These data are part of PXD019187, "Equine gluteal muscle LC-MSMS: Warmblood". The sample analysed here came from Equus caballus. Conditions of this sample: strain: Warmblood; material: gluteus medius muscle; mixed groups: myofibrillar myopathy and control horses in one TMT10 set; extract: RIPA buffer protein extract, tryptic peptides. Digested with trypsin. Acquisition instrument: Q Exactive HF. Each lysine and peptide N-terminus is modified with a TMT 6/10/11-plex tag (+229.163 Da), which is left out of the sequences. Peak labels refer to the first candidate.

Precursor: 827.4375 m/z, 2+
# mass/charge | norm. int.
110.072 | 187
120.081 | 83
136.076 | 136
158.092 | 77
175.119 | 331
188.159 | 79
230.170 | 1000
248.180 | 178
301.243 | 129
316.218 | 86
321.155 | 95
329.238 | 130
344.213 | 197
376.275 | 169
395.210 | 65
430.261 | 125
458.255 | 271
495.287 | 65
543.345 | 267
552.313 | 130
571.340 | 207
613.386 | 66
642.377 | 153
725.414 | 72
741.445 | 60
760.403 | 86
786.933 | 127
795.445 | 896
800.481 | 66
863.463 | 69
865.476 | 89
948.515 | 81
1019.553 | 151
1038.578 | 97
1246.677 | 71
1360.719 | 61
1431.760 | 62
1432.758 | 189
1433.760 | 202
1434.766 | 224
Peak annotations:
- y1+, 175.119
- y4+, 552.313
- y7+, 865.476
- b1+, 344.213
- b2+, 458.255
- b3+, 571.340
- b4+, 642.377
- y1-NH3+, 158.092
- y2-NH3+, 321.155
- y8-CH4SO+, 948.515
- y9-CH4SO+, 1019.553
- y11-CH4SO+, 1246.677
- b5-CH4SO+, 725.414
- b8-CH4SO+, 1038.578
- a1+, 316.218
- a2+, 430.261
- a3+, 543.345
- precursor-CH4SO++, 795.445
- imm. Y, 136.076
- cleaved tag, 230.170
Assignment: NNIAM[Oxidation]ALELTYR
Match confidence: 99%
Calculated mass: 1652.8759 Da | Cleavages seen: 7 of 11 | Neutral mass: 1652.860 Da | Residues whose order the peaks leave open: A6-E8, L9-Y11